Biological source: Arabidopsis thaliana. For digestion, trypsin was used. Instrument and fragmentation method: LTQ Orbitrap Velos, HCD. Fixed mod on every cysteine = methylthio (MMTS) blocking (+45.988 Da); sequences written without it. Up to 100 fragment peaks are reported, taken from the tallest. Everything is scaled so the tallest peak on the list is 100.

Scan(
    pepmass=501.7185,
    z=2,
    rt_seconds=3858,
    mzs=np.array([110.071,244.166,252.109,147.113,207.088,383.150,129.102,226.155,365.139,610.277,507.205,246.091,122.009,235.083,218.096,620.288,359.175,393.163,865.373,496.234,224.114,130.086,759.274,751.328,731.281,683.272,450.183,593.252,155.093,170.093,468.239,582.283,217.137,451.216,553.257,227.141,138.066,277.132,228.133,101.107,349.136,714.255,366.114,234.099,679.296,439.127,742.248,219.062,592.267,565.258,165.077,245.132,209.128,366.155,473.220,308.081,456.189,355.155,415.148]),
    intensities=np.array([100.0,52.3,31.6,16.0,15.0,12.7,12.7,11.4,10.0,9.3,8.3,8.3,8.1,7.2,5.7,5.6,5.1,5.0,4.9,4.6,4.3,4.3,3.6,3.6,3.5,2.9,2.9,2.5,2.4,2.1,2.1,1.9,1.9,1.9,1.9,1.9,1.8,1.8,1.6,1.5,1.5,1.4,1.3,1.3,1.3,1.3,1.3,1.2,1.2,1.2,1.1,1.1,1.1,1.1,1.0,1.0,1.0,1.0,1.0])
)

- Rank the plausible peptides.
  HNMLGGCPK 99%

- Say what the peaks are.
  - Imm-H, 110.07
- y2, 244.17
- b2, 252.11
- y1, 147.11
- b3, 383.15
- y1-H2O, 129.10
- y2-H2O, 226.16
- b3-H2O, 365.14
- b6, 610.28
- y5, 507.21
- internal NM, 246.09
- b2-NH3, 235.08
- internal NM-CO, 218.10
- y6, 620.29
- internal NML, 359.18
- y3, 393.16
- y8, 865.37
- b4, 496.23
- a2, 224.11
- y1-NH3, 130.09
- b7, 759.27
- y7, 751.33
- a7, 731.28
- y4, 450.18
- b6-NH3, 593.25
- a4, 468.24
- a6, 582.28
- internal ML-CO, 217.14
- b5, 553.26
- y2-NH3, 227.14
- b5++, 277.13
- internal LGG, 228.13
- Imm-K, 101.11
- b2-H2O, 234.10
- b7-NH3, 742.25
- b6-H2O, 592.27
- internal ML, 245.13
- a3, 355.16

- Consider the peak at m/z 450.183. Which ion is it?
  What appears at m/z 450.183 is y4, namely the last 4 residues (GCPK), charge 1+.